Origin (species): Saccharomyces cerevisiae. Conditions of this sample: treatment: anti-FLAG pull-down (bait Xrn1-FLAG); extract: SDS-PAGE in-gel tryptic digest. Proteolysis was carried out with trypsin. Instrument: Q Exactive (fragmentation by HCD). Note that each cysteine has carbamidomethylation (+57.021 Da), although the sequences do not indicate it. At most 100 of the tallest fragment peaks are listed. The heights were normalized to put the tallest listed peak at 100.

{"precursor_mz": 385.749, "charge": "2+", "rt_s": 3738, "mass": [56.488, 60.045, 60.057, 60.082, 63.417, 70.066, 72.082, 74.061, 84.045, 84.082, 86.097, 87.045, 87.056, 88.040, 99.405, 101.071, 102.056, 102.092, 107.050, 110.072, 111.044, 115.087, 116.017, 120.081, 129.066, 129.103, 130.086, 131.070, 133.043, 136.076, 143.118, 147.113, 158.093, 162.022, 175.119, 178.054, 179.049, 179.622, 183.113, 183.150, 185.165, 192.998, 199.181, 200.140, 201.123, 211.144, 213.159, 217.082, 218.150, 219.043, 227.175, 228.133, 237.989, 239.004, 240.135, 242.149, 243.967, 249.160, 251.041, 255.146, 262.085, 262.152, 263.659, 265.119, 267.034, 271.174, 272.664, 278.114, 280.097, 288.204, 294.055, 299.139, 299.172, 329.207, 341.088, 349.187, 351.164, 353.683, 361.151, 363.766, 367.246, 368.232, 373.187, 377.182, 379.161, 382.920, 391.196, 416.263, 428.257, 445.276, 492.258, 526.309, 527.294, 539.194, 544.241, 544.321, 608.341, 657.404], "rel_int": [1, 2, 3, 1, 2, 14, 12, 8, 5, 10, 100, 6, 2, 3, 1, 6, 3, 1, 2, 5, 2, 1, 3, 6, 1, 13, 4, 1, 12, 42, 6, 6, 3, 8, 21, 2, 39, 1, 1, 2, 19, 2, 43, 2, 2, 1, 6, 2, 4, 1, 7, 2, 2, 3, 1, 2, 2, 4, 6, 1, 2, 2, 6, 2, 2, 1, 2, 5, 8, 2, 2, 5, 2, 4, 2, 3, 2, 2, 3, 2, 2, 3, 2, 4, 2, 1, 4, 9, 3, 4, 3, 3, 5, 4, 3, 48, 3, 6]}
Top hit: IPRSVAK
Conf.: more likely than not, 80%
Could also be: something unlisted - less likely, 20%
Observed mass: 769.483 Da
Matched peaks: 60.045 [immonium S], 70.066 [immonium P], 72.082 [immonium V], 84.082 [immonium K-NH3], 86.097 [immonium L/I], 129.103 [y1-H2O], 130.086 [y1-NH3], 147.113 [y1], 183.150 [a2], 200.140 [y2-H2O], 201.123 [y2-NH3], 211.144 [b2], 218.150 [y2], 329.207 [y6++], 367.246 [b3], 657.404 [y6]